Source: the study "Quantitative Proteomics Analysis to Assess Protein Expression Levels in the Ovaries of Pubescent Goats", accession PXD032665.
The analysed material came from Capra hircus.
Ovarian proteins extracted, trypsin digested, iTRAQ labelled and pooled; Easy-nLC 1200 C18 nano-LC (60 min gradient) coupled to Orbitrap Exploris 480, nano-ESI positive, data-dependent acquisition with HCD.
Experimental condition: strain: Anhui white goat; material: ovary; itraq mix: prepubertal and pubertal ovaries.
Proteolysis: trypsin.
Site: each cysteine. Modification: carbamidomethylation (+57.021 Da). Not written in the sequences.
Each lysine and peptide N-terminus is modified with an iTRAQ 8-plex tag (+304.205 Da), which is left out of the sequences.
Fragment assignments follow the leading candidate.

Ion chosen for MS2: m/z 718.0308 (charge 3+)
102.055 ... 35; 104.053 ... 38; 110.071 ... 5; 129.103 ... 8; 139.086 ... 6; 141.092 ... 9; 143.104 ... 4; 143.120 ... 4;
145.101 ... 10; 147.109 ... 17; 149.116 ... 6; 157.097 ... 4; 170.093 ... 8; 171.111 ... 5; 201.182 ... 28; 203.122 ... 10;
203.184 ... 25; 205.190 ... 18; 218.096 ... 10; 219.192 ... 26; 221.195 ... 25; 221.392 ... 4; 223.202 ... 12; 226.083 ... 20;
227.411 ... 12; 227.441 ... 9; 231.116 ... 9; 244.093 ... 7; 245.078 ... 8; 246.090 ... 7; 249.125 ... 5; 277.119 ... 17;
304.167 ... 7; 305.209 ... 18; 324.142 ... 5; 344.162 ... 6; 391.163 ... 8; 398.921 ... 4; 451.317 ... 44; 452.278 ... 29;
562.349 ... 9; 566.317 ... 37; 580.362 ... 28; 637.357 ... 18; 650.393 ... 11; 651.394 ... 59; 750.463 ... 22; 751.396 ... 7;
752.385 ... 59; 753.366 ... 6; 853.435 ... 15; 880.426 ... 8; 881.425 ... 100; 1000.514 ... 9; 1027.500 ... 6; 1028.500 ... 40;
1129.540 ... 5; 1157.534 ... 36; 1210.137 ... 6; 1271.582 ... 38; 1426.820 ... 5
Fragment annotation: 451.317 (y1); 580.362 (y2); 651.394 (y3); 750.463 (y4); 452.278 (b1); 566.317 (b2); 637.357 (b3); 752.385 (b4); 881.425 (b5); 1028.500 (b6); 1157.534 (b7); 1271.582 (b8); 562.349 (y2-H2O); 853.435 (a5); 1129.540 (a7); 171.111 (internal VA); 203.122 (internal MV-CO); 218.096 (internal NM-CO); 226.083 (internal EN-H2O); 231.116 (internal MV); 244.093 (internal EN); 245.078 (internal DE); 246.090 (internal NM); 277.119 (internal EF); 102.055 (E immonium); 104.053 (M immonium); 305.209 (whole tag)
Ranked matches:
  FNADEFENMVAEK: 99%
PTMs: only the fixed ones
Explained intensity: 69%
Backbone bonds with an ion: 12 of 12
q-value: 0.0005
Measured neutral mass: 2151.071 Da